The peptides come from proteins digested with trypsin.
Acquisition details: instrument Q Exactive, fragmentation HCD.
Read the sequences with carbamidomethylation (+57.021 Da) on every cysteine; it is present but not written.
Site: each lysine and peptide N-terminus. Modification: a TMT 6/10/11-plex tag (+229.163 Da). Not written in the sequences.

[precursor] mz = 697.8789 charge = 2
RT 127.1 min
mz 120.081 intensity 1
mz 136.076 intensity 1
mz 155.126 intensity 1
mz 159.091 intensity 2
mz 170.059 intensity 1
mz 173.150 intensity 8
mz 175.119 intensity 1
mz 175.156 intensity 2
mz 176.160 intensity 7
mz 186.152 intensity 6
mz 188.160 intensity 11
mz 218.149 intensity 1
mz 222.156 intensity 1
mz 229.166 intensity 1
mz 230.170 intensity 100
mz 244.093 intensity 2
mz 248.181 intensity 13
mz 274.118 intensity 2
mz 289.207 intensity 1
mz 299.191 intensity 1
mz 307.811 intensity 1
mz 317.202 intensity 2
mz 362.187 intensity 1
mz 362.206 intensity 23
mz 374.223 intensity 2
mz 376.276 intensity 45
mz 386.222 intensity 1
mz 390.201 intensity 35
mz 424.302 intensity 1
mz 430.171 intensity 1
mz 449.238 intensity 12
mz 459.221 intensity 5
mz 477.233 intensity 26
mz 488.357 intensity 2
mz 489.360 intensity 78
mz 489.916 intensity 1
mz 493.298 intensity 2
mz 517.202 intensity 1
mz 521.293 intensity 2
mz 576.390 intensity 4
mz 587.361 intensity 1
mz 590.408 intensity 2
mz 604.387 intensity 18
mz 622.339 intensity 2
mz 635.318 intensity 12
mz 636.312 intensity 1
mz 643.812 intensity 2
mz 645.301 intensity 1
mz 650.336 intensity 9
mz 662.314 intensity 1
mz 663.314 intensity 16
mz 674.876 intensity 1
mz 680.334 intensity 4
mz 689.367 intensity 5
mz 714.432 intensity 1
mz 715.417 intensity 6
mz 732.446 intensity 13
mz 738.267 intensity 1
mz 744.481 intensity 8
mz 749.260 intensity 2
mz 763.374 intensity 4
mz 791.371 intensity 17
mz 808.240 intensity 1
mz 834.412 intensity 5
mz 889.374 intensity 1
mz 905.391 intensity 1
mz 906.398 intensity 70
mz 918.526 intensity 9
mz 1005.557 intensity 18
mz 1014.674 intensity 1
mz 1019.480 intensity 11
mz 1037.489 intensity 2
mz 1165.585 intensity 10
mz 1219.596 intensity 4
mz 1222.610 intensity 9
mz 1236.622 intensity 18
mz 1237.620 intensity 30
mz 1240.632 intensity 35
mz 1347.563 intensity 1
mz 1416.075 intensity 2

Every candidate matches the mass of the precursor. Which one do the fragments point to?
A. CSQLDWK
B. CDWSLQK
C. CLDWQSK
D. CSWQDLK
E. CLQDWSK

D, sequence CSWQDLK. Matches among the b and y ions: 6 for A, 4 for B, 4 for C, 12 for D and 4 for E.

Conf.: firm, 99%
Explained peaks: 159.091 [W immonium], 230.170 [intact tag], 244.093 [internal QD], 274.118 [internal SW], 362.206 [a1+], 376.276 [y1+], 390.201 [b1+], 430.171 [internal WQD], 449.238 [a2+], 459.221 [b2-H2O+], 477.233 [b2+], 489.360 [y2+], 517.202 [internal SWQD], 587.361 [y3-NH3+], 604.387 [y3+], 635.318 [a3+], 645.301 [b3-H2O+], 663.314 [b3+], 689.367 [parent-NH3++], 714.432 [y4-H2O+], 715.417 [y4-NH3+], 732.446 [y4+], 763.374 [a4+], 791.371 [b4+], 889.374 [b5-NH3+], 906.398 [b5+], 918.526 [y5+], 1005.557 [y6+], 1019.480 [b6+]